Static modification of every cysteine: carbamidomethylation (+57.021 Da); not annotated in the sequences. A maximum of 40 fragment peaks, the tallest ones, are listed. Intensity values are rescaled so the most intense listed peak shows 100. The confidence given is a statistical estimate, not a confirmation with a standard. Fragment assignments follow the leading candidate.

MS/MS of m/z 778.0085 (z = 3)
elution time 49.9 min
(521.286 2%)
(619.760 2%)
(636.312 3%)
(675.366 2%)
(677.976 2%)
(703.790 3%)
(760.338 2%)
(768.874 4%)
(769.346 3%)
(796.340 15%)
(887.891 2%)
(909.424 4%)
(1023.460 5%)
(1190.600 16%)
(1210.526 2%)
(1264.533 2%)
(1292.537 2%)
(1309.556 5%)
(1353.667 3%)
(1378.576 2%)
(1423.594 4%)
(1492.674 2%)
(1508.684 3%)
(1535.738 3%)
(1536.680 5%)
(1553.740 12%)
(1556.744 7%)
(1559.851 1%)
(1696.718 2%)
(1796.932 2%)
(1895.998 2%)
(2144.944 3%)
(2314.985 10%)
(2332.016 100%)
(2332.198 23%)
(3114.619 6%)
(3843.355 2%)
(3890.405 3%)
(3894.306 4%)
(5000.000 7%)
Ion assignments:
mz,ion
521.286,y4
636.312,y5 +D
796.340,y6 +C
909.424,y7 +I
1023.460,y8 +N
619.760,b9(2+)
1309.556,b10 +A
1423.594,b11 +N
1536.680,b12 +I
1696.718,b13 +C
1292.537,b10-NH3
703.790,b11-NH3(2+)
760.338,b12-NH3(2+)
1508.684,a12
2332.016,p
Leading candidate: WDEKEKDCFANICDAQFR (90%)
Mods: only the fixed ones
Elemental formula: C100H146N28O33S2
Matched intensity: 56%
Backbone bonds with an ion: 6 of 17
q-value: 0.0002

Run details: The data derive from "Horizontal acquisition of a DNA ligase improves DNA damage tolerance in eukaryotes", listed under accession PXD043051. Origin (species): Adineta vaga. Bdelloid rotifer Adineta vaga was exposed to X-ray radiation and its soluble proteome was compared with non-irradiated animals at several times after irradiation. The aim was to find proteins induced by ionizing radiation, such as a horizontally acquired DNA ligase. Conditions of this sample: material: whole animal soluble protein extract. Protease used: trypsin. Acquisition was done on timsTOF Pro.